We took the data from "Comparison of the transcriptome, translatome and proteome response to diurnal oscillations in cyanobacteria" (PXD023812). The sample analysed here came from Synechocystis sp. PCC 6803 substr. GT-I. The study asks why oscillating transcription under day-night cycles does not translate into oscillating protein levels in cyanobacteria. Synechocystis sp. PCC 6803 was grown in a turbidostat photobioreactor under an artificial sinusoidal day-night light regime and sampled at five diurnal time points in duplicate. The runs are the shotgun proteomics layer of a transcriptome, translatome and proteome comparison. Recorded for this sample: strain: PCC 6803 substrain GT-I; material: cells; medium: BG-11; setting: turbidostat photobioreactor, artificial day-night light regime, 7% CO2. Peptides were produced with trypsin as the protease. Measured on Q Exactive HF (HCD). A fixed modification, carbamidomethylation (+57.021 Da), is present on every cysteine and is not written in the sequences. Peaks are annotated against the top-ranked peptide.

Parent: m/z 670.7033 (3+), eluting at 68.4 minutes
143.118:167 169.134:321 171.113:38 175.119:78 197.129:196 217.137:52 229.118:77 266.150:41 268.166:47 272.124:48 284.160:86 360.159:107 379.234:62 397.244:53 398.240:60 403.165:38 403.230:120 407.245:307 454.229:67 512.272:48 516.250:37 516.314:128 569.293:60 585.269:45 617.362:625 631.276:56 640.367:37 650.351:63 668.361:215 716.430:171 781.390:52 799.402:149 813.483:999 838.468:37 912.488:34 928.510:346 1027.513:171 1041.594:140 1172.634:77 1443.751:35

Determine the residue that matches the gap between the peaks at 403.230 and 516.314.
A residue mass of 113.084, that of leucine or isoleucine (L/I), matches the observed gap of 113.084.

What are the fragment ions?
175.119: y1 +R | 403.230: y3 +VE | 516.314: y4 +L | 617.362: y5 +T | 716.430: y6 +V | 813.483: y7 +P | 407.245: y7^2 | 928.510: y8 +D | 1041.594: y9 +L | 1172.634: y10 +M | 1443.751: y13 +N(+0.98)GV | 171.113: b2 +GI | 268.166: b3 +P | 838.468: b9 | 398.240: y7-18^2 | 143.118: a2 | 169.134: internal PV-28 | 197.129: internal PV | 229.118: internal LN(+0.98) | 266.150: internal PVS-18 | 272.124: internal N(+0.98)GV | 284.160: internal PVS | 360.159: internal MLD | 397.244: internal IPVS | 403.165: internal N(+0.98)GVM | 512.272: internal PVSLN(+0.98) | 569.293: internal PVSLN(+0.98)G

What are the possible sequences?
1) GIPVSLN(+0.98)GVMLDPVTLVER - fairly confident, 95%